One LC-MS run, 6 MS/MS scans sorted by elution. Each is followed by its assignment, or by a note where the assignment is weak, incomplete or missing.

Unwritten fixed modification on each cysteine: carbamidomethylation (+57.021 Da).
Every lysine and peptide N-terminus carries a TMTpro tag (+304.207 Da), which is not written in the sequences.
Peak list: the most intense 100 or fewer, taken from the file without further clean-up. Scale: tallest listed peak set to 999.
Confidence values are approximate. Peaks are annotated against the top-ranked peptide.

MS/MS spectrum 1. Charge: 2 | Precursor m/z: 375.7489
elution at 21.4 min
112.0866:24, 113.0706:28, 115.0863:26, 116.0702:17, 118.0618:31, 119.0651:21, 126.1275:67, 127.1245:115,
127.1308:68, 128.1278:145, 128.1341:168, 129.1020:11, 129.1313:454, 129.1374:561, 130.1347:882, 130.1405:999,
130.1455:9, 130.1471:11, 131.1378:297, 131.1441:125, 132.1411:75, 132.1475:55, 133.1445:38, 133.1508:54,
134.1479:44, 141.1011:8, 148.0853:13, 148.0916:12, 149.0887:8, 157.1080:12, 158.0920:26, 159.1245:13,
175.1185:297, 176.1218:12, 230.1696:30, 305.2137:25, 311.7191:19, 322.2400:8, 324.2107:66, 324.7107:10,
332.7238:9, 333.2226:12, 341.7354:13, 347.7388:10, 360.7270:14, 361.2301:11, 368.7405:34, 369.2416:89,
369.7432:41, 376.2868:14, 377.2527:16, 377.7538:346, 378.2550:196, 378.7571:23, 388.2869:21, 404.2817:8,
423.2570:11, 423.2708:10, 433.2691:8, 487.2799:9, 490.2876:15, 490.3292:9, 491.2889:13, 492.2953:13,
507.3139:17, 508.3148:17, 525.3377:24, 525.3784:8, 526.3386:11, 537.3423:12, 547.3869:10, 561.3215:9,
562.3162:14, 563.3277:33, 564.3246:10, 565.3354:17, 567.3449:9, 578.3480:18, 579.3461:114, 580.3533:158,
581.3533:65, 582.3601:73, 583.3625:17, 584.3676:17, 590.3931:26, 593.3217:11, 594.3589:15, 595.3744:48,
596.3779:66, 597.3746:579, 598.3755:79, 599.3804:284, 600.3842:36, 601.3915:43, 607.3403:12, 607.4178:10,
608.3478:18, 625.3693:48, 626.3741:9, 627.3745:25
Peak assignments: -
Ranked matches: unknown

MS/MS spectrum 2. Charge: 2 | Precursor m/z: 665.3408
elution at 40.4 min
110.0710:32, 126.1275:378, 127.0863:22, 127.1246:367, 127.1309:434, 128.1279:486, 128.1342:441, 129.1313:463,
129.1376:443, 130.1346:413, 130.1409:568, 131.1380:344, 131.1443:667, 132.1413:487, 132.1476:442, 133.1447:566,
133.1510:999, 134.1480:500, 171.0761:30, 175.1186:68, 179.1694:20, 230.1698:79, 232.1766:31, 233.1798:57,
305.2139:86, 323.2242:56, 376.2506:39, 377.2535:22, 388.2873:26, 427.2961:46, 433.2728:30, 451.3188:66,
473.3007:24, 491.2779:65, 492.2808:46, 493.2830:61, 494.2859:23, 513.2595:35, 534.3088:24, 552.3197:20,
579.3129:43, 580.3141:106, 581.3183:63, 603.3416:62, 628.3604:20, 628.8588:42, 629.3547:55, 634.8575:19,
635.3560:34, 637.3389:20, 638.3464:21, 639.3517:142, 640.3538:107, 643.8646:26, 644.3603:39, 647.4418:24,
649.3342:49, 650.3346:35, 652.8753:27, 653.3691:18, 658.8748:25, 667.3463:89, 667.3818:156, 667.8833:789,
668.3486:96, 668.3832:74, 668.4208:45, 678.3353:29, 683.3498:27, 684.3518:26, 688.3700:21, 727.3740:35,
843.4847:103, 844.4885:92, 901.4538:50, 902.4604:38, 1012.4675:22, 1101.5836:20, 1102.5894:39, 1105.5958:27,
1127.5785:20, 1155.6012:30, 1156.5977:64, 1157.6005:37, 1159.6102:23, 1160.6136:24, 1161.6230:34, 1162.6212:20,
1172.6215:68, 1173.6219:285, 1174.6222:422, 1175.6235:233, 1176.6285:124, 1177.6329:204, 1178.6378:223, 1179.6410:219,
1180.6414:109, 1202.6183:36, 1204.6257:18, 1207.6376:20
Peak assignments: -
Ranked matches: none found

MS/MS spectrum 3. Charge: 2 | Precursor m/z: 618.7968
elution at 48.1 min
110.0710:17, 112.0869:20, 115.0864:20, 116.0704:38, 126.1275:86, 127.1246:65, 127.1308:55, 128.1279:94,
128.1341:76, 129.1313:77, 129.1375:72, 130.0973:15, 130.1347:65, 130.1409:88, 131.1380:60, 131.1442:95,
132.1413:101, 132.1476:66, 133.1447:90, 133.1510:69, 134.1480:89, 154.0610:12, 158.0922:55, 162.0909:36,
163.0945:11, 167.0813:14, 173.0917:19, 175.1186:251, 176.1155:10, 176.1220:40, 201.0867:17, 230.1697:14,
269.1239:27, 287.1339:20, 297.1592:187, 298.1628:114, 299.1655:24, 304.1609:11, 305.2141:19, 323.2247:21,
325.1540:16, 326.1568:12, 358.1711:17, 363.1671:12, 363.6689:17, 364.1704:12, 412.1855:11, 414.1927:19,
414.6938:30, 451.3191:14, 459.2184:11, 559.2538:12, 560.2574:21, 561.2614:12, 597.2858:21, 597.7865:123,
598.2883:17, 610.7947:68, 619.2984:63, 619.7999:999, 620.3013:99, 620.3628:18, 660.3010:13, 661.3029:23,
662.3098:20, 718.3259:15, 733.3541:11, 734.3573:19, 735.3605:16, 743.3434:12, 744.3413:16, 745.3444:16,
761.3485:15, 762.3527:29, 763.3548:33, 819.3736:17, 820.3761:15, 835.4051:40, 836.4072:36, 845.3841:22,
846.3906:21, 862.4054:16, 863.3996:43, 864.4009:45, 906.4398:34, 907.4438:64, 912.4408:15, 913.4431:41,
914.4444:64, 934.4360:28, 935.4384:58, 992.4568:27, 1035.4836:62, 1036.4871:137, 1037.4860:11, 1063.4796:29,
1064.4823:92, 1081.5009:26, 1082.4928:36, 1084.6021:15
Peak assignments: -
Ranked matches: unidentified

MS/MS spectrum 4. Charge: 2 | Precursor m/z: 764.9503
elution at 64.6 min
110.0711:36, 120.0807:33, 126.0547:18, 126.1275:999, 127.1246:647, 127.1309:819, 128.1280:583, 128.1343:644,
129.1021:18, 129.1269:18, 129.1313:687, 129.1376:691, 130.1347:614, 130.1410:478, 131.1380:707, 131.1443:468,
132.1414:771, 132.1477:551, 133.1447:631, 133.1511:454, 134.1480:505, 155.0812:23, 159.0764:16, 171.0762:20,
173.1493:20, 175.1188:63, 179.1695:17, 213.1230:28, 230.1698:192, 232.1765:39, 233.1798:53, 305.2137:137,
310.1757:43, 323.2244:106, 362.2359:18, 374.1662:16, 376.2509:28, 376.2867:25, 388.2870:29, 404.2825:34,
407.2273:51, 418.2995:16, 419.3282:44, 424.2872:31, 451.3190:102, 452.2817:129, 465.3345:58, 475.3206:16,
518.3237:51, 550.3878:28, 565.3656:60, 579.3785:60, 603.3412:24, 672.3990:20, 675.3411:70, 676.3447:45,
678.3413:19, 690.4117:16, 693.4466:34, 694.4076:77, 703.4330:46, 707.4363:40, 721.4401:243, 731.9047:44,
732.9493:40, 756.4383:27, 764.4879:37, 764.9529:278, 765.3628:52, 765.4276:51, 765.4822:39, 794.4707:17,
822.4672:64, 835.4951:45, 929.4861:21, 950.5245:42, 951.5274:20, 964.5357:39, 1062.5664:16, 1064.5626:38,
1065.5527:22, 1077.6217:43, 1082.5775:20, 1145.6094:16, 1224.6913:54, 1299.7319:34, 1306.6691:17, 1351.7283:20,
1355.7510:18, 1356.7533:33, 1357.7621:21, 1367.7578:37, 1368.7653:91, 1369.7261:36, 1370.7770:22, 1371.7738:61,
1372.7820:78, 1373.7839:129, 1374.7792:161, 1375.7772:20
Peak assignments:
451.3190 → y1 +K
579.3785 → y2 +Q
707.4363 → y3 +Q
835.4951 → y4 +Q
964.5357 → y5 +E
418.2995 → b1 +I
565.3656 → b2 +F
694.4076 → b3 +E
822.4672 → b4 +Q
950.5245 → b5 +Q
690.4117 → y3-NH3
794.4707 → a4
756.4383 → prec-NH3++
764.9529 → prec++
120.0807 → F immonium
305.2137 → tag ion
126.1275 → reporter ion
127.1246 → reporter ion
127.1309 → reporter ion
128.1280 → reporter ion
128.1343 → reporter ion
129.1269 → reporter ion
129.1313 → reporter ion
129.1376 → reporter ion
130.1347 → reporter ion
130.1410 → reporter ion
131.1380 → reporter ion
131.1443 → reporter ion
132.1414 → reporter ion
132.1477 → reporter ion
133.1447 → reporter ion
133.1511 → reporter ion
134.1480 → reporter ion
951.5274 → b5 13C
Ranked matches:
1. IFEQQQK - 0.20
2. IFQEQQK - 0.15
3. LFQEQQK - 0.15
4. anything else - 0.50

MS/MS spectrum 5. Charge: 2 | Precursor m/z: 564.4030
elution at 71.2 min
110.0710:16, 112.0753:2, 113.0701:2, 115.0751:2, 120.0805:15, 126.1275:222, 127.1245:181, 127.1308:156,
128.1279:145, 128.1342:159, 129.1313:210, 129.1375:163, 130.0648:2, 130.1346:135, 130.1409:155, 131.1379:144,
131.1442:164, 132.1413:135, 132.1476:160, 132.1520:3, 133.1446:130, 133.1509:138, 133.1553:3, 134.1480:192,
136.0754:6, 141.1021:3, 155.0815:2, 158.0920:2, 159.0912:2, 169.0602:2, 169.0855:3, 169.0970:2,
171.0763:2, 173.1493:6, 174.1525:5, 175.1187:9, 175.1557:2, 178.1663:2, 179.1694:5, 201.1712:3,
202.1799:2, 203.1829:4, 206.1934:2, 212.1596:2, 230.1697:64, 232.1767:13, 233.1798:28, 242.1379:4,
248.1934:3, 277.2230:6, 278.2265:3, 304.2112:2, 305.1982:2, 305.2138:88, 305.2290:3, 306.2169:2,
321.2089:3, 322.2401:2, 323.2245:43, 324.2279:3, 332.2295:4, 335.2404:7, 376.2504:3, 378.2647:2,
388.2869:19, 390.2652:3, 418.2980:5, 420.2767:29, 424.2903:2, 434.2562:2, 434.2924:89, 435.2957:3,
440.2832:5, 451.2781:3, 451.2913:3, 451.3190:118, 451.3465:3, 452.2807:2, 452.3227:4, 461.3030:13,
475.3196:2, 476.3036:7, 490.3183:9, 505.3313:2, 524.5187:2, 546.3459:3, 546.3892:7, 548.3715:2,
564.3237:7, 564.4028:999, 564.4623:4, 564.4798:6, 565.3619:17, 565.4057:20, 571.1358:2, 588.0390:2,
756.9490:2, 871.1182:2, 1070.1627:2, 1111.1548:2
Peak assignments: -
Ranked matches: unassigned

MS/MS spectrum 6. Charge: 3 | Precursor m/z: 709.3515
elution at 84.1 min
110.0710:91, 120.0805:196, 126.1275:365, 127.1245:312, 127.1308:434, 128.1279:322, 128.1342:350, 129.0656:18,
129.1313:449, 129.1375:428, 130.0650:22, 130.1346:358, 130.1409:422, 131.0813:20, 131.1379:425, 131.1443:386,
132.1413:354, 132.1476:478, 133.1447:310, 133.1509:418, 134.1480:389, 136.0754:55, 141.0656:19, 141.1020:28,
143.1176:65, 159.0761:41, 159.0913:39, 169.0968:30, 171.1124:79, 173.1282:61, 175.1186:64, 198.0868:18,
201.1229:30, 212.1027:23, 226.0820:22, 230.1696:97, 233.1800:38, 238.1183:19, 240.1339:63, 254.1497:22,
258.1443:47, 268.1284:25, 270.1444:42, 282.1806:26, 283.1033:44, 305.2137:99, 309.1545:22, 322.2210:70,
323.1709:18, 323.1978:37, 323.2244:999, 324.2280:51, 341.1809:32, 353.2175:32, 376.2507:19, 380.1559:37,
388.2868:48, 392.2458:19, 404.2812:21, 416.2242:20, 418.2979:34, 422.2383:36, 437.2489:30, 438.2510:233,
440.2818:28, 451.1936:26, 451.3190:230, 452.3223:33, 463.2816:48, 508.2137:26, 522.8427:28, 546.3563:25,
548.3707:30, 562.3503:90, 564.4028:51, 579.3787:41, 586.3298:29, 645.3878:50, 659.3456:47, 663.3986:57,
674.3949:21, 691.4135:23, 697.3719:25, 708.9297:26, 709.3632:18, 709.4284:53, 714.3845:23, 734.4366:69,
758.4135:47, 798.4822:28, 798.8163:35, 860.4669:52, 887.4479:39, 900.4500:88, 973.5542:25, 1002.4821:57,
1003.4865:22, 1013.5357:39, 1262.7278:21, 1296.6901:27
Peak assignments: -
Ranked matches: not identified

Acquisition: Sample organism: Homo sapiens. Cleaved with trypsin. These are HCD spectra acquired on Orbitrap Exploris 480.